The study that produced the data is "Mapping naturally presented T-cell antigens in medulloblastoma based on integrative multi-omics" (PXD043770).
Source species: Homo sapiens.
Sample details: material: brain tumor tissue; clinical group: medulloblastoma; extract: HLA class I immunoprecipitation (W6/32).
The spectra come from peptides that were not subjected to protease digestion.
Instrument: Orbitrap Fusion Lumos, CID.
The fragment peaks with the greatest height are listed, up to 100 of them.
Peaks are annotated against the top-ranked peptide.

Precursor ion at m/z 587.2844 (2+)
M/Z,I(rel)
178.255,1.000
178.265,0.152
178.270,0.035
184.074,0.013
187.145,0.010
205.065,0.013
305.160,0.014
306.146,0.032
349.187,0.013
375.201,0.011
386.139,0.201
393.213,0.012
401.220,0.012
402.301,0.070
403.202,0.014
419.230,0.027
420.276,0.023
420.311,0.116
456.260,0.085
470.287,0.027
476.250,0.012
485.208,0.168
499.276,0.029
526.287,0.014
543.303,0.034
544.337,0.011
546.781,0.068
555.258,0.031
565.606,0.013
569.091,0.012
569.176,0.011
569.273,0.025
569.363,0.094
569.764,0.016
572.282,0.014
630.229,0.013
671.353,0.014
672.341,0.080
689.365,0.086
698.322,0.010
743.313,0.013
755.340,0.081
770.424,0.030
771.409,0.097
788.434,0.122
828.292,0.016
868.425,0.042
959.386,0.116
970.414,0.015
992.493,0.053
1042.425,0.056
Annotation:
m/z 386.139: y(3)
m/z 485.208: y(4)
m/z 698.322: y(6)
m/z 755.340: y(7)
m/z 868.425: y(8)
m/z 306.146: b(3)
m/z 419.230: b(4)
m/z 476.250: b(5)
m/z 689.365: b(7)
m/z 788.434: b(8)
m/z 992.493: b(10)
m/z 401.220: b(4)-H2O
m/z 572.282: b(6)-H2O
m/z 671.353: b(7)-H2O
m/z 672.341: b(7)-NH3
m/z 770.424: b(8)-H2O
m/z 771.409: b(8)-NH3
m/z 403.202: int(VVGM[Oxidation])
Proposed peptide: GFTLGNVVGM[Oxidation]Y
Confidence in the match: confident
Lower-ranked matches: none close
Mods: oxidation on M10 | Molecular formula: C53H80N12O16S | Mass error: +0.6 ppm | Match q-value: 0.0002 | Source protein: Short transmembrane mitochondrial protein 1 (STMP1, E0CX11) | Location: 7-17 | Organism: Homo sapiens | Neutral mass: 1172.554 Da | Stretches of unproven order: G1-T3, N6-V7, G9-M10